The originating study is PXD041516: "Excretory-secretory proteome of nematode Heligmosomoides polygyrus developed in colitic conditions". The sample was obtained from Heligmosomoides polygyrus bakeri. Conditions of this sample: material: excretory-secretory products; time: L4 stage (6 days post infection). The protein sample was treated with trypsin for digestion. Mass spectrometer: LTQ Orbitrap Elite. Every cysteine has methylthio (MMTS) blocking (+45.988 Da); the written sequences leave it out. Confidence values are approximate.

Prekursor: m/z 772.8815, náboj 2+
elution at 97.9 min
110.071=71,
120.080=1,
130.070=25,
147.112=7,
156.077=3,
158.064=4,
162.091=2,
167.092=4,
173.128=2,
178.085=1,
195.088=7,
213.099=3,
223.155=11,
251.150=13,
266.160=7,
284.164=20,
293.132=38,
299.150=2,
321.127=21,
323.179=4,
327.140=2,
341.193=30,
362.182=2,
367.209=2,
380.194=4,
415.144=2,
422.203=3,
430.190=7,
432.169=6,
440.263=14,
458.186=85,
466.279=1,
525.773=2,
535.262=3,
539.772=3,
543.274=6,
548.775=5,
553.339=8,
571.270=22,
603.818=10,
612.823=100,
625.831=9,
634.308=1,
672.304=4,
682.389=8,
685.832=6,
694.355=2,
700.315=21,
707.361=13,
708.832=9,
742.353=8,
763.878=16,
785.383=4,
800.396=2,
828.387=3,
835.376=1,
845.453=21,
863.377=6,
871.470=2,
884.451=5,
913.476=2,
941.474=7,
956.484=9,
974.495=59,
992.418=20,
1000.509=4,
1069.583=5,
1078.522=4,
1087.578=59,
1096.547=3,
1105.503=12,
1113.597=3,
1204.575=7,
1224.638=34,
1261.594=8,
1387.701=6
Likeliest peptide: [Delta:H(2)C(2)]-MYHIEYEIVGHK
Est. probability: 85%
Mods: an acetaldehyde adduct on the N-terminus
Precursor mass error: -0.6 ppm
Bond coverage: 11 of 11
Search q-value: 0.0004
Explained peaks: immonium H at 110.07, a1 at 130.07, y1 at 147.11, b1 at 158.06, int. GH-28 at 167.09, int. GH at 195.09, int. HI-28 at 223.16, int. HI at 251.15, y2-18 at 266.16, a2 at 293.13, b2 at 321.13, y3 at 341.19, int. HIE-18 at 362.18, int. HIE at 380.19, a3 at 430.19, y4 at 440.26, b3 at 458.19, a4 at 543.27, b4 at 571.27, y10-18^2 at 603.82, y10^2 at 612.82, y6 at 682.39, y11^2 at 694.36, b5 at 700.32, p-18^2 at 763.88, a6 at 835.38, y7 at 845.45, b6 at 863.38, y8-18 at 956.48, y8 at 974.50, b7 at 992.42, y9 at 1087.58, b8 at 1105.50, b9 at 1204.58, y10 at 1224.64, b10 at 1261.59, y11 at 1387.70